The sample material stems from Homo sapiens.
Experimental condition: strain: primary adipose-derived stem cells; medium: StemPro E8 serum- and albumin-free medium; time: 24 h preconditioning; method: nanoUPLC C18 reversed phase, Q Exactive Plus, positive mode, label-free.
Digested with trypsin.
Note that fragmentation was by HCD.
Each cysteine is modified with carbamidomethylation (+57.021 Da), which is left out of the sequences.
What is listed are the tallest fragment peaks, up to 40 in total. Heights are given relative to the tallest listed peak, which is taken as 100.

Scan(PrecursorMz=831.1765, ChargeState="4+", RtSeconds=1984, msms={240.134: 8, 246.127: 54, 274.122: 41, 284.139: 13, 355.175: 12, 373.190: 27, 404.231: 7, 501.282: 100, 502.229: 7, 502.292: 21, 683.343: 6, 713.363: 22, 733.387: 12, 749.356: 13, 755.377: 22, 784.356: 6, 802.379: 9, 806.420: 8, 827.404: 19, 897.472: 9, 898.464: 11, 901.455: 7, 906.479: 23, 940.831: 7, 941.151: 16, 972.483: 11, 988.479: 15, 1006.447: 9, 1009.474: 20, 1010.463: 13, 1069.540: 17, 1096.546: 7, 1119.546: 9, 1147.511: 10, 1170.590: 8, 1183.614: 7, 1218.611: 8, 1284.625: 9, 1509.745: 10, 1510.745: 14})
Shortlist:
1. CLVEKGDVAFVKHQTVPQNTGGKNPDPWAK picked at isotope +1 (0.90)
PTMs: only the fixed ones; Calculated mass: 3319.6772 Da; Explained intensity: 74%; Bond coverage: 17 of 29; Protein's organism: Homo sapiens; Residues whose order the peaks leave open: C1-L2, K5-D7, K12-Q14, T15-V16, P17-Q18, G21-K23, P25-D26, W28-K30
Fragment assignments: 246.127 = a2, 274.122 = b2, 284.139 = int. PW, 355.175 = b3-H2O, 373.190 = b3, 404.231 = y3, 501.282 = y4, 502.229 = b4, 713.363 = y6, 733.387 = b13-H2O++, 755.377 = y14++, 802.379 = b7, 806.420 = b14++, 827.404 = y7, 897.472 = b16-H2O++, 901.455 = b8, 906.479 = b16++, 972.483 = b9, 1069.540 = y10, 1119.546 = b10, 1170.590 = y11, 1218.611 = b11, 1284.625 = y12, 1509.745 = y14, 1510.745 = y14 M+1